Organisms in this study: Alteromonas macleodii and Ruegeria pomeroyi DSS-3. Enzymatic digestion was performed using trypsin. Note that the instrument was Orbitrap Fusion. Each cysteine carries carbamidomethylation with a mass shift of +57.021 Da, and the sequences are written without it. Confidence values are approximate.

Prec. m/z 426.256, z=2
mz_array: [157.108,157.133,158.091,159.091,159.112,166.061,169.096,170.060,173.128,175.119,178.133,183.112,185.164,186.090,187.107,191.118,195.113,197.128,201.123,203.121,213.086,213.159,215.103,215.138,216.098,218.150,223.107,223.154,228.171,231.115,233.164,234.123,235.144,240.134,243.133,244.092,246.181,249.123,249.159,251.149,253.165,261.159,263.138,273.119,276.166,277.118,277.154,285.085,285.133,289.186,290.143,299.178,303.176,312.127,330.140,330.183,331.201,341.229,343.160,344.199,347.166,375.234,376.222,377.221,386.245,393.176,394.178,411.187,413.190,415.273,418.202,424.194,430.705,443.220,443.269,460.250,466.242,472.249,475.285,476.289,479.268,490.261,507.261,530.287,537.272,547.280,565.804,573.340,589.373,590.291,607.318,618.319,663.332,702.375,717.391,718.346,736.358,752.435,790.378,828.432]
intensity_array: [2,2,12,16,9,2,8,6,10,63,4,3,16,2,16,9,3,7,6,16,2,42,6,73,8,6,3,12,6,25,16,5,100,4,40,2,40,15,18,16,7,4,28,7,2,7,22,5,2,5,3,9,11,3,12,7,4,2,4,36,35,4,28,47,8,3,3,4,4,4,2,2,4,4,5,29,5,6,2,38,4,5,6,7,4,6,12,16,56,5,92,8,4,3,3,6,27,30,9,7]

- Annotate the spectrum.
  246.181 → y2
377.221 → y3
476.289 → y4
589.373 → y5
752.435 → y6
263.138 → b2
376.222 → b3
228.171 → y2-18
235.144 → a2
330.183 → int(VMV)
344.199 → int(IVM)
443.269 → int(IVMV)
507.261 → int(YIVM)

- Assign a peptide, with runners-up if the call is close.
  VYIVMVK
Estimated confidence: confident
Could also be: none
Likely co-fragmented peptide: LEFLGDR/2 at m/z 425.23, with y1 175.119, b2 243.133, y2 290.143, y3 347.166, y4 460.250, y5 607.318, y6 736.358